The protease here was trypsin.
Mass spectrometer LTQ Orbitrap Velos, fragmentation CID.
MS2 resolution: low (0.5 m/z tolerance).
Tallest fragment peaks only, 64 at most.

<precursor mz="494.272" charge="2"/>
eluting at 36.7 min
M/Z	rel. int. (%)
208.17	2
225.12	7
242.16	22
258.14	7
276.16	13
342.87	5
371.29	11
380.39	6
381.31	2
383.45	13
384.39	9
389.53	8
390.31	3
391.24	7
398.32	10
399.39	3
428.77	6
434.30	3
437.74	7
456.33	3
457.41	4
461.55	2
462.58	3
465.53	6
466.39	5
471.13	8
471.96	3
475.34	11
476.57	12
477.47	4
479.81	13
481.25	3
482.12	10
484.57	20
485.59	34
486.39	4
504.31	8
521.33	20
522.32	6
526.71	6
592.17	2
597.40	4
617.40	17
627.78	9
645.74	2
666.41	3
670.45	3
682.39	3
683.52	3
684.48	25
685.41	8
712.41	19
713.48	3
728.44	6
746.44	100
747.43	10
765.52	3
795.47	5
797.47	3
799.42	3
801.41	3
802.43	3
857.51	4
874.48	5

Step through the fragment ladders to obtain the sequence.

In neutral form, the 2+ precursor at m/z 494.272 has a mass of 986.529 Da.

y ladder, starting at 19.018 for water plus a proton, read from the C-terminus:
y2 276.16: +257.14 = a gap that could be A + W, or E + K/Q, or R + T
y3 391.24: +115.08 = D
y4 504.31: +113.07 = L/I
y5 617.40: +113.09 = L/I
y6 746.44: +129.04 = E
y7 874.48: +128.04 = K/Q
Step from the final y ion to the whole peptide (MH+): 113.06 = L/I

b-ion ladder, read starting at the N-terminus, from a single proton (1.007):
b2 242.16: +241.15 = a gap that could be K/Q + L/I
b3 371.29: +129.13 = E
b5 597.40: +226.11 = a gap that could be E + P, or L/I + L/I
b6 712.41: +115.01 = D
Beyond the last b ion, up to the whole peptide (MH+, less water): 257.12 = a gap that could be A + W, or E + K/Q, or R + T

Together the steps give L(K/Q)ELLD[gap 257.14], with each open stretch written as its mass. I and L are not distinguished.

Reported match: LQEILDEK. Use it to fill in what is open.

The gap of 257.14 is EK, calculated 257.138.
Its calculated mass is 986.528 Da, and the precursor gives 986.529.

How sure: firm
Peaks accounted for: 276.16: y2 | 391.24: y3 | 504.31: y4 | 617.40: y5 | 746.44: y6 | 874.48: y7 | 242.16: b2 | 371.29: b3 | 597.40: b5 | 712.41: b6 | 258.14: y2-H2O | 728.44: y6-H2O | 857.51: y7-NH3 | 225.12: b2-NH3 | 456.33: a4 | 684.48: a6 | 485.59: p-H2O(2+) | 713.48: b6 M+1 | 747.43: y6 M+1